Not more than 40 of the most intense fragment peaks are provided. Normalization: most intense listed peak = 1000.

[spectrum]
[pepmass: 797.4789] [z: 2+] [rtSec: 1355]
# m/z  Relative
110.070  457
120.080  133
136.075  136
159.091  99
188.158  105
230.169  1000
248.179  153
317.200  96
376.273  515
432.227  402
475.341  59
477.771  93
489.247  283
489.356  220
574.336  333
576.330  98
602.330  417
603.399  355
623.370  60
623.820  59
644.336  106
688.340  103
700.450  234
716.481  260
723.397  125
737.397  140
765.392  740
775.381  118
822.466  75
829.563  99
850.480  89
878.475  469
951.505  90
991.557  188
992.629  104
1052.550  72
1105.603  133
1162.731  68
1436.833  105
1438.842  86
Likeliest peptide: [TMT6plex]-SDGIYIINLK[TMT6plex] [secure, 99%]
Mods: a TMT 6/10/11-plex tag on the N-terminus and a TMT 6/10/11-plex tag on K10; Explained intensity: 71%; Bond coverage: 9 of 9; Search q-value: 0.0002
Peak identities:
- 136.075: imm Y
- 230.169: whole tag
- 317.200: b1
- 376.273: y1
- 432.227: b2
- 489.247: b3
- 489.356: y2
- 574.336: a4
- 602.330: b4
- 603.399: y3
- 716.481: y4
- 737.397: a5
- 765.392: b5
- 829.563: y5
- 850.480: a6
- 878.475: b6
- 991.557: b7
- 992.629: y6
- 1105.603: b8
- 1162.731: y8

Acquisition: Enzyme used for proteolysis: trypsin. The data were collected using HCD fragmentation.